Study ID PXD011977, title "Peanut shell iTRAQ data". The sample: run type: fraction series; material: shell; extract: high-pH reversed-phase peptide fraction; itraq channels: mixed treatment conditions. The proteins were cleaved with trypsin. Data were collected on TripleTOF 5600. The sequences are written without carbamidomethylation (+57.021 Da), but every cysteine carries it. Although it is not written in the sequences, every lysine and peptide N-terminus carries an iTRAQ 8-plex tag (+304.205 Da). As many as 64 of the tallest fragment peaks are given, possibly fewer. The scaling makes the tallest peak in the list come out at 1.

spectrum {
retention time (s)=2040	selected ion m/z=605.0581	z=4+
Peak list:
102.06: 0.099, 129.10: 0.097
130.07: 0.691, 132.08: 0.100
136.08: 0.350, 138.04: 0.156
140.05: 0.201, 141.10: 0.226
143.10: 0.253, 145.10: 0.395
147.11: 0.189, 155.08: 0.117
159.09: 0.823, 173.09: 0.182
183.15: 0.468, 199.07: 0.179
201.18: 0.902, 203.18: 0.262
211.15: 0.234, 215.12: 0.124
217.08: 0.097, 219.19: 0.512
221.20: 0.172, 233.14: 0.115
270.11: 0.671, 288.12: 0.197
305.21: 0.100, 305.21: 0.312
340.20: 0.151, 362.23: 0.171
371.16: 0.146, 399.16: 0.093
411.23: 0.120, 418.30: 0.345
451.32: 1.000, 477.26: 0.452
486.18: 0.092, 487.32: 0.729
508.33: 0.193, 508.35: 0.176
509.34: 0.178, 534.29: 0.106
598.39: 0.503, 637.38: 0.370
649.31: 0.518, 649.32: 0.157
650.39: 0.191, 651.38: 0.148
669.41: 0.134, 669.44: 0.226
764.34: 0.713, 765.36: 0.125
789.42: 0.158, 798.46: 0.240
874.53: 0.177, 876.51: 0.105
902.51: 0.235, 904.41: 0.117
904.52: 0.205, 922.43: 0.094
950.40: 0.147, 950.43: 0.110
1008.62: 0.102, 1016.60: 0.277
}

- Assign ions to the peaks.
  y1 = 451.32, imm. W = 159.09, b5 = 764.34, internal TAD-H2O = 270.11, b4 = 649.31, y2 = 598.39, b2 = 477.26, intact tag = 305.21, y4 = 798.46, y3 = 669.44, internal TAD = 288.12, b1 = 362.23, b6 = 950.43, b3 = 534.29, imm. E = 102.06, a6 = 922.43

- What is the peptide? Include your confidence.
  1) GDGDN[+0.9840]WTADTAPIEAFK, probability 99%

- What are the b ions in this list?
  b1, b2, b3, b4, b5 and b6.